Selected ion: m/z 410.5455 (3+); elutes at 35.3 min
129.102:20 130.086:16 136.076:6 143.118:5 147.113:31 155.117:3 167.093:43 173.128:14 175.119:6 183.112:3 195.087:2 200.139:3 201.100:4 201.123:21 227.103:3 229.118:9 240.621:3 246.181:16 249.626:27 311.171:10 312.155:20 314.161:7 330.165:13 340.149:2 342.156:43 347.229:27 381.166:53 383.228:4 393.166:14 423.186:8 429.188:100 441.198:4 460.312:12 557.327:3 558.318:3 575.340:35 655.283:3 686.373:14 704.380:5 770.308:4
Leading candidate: [+57.0215]-HFSPEDLTVK - more likely than not; H[+57.0215]FSPEDLTVK - less likely
Protein: Alpha-crystallin A chain (CRYAA, P02489); Organism: Homo sapiens; Precursor neutral mass: 1228.615 Da
Fragment ions (top candidate): 129.102 (y1-H2O+); 130.086 (y1-NH3+); 147.113 (y1+); 167.093 (a1+); 173.128 (int TV-CO); 183.112 (int TV-H2O); 195.087 (b1+); 201.123 (int TV); 227.103 (int PE); 229.118 (int DL); 246.181 (y2+); 312.155 (int DLT-H2O); 314.161 (a2+); 330.165 (int DLT); 342.156 (b2+); 347.229 (y3+); 429.188 (b3+); 460.312 (y4+); 557.327 (y5-H2O+); 558.318 (y5-NH3+); 575.340 (y5+); 655.283 (b5+); 686.373 (y6-H2O+); 704.380 (y6+); 770.308 (b6+)

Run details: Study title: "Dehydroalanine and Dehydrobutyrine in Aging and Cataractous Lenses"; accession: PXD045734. The sample originates from Homo sapiens. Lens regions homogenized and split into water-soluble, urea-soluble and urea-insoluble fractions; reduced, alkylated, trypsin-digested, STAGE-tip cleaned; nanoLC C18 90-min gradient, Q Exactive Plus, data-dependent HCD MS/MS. Recorded for this sample: material: lens fiber cells; extract: urea-insoluble fraction; lens region: cortex. The protease here was trypsin. Peptides were fragmented with HCD.